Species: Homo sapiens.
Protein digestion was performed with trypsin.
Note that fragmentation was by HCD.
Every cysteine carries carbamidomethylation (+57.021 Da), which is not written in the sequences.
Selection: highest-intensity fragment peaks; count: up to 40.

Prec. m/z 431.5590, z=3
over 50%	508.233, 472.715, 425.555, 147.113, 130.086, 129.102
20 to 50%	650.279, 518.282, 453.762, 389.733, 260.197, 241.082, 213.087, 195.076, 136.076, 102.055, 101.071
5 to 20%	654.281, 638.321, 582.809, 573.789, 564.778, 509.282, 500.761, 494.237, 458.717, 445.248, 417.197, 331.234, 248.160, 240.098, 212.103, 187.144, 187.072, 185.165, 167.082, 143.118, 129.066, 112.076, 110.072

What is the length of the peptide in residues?
The peptide has 10 residues.

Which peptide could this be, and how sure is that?
QEEQRYQALK (0.99)

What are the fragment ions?
147.113 → y1
260.197 → y2
331.234 → y3
389.733 → y6++
453.762 → y7++
518.282 → y8++
582.809 → y9++
129.102 → y1-H2O
130.086 → y1-NH3
445.248 → y7-NH3++
509.282 → y8-H2O++
240.098 → b2-H2O
241.082 → b2-NH3
654.281 → b5-NH3
472.715 → b7-H2O++
508.233 → b8-H2O++
564.778 → b9-H2O++
101.071 → a1
425.555 → prec-H2O+++
102.055 → Imm-E
136.076 → Imm-Y